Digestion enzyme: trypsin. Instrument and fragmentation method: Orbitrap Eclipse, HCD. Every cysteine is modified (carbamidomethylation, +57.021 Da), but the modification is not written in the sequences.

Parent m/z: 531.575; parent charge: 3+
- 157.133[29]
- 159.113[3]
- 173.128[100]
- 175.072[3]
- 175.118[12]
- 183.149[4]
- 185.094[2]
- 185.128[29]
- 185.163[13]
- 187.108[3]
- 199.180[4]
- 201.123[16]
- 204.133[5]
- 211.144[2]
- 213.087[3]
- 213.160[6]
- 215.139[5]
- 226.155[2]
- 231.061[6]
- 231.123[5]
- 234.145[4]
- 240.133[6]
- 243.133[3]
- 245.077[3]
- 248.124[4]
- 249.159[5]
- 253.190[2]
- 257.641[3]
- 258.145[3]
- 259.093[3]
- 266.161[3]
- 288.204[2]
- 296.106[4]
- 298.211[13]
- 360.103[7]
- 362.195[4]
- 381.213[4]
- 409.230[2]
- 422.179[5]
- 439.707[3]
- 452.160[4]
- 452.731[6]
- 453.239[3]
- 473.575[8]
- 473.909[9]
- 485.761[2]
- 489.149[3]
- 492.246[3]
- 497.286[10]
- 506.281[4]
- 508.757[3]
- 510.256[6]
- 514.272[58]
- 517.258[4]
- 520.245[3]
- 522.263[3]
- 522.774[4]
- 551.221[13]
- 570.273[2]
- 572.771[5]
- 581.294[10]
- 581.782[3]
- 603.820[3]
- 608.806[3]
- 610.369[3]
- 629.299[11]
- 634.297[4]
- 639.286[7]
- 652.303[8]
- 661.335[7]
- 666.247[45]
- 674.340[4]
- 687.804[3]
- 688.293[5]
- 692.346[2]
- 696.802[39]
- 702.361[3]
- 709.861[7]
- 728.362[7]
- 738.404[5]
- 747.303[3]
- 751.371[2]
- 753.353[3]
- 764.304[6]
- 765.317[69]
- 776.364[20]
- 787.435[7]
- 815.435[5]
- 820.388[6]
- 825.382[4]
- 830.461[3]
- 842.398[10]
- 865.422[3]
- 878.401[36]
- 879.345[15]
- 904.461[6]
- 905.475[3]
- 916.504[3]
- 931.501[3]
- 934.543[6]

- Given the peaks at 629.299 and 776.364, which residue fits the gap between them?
  The separation is 147.065, consistent with phenylalanine (F) at residue mass 147.068.

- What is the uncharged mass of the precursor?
  It is 1591.703 Da, since (m/z − 1.00728) × 3 gives that value.

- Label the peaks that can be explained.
  y1 +R 175.118, y4 +PNQ 514.272, y4 2+ 257.641, y5 +D 629.299, y6 +F 776.364, y7 +K 904.461, y7 2+ 452.731, y8 2+ +E 517.258, y9 2+ +E 581.782, y10 2+ +D 639.286, y11 2+ +D 696.802, y12 2+ +L 753.353, b2 +SL 201.123, y9-H2O 2+ 572.771, y11-H2O 2+ 687.804, y11-NH3 2+ 688.293, a2 173.128, int DDE 360.103, int DDEE 489.149

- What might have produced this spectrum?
  SLDDEEKFDPNQR
Confidence in the match: almost certain
Likely also present: KHPDSSVNFAEFSK (3+), giving y2 234.145, b2 266.161, y3 381.213, y4 510.256, y5 581.294, b6 652.303, y6 728.362, b7 751.371, y7 842.398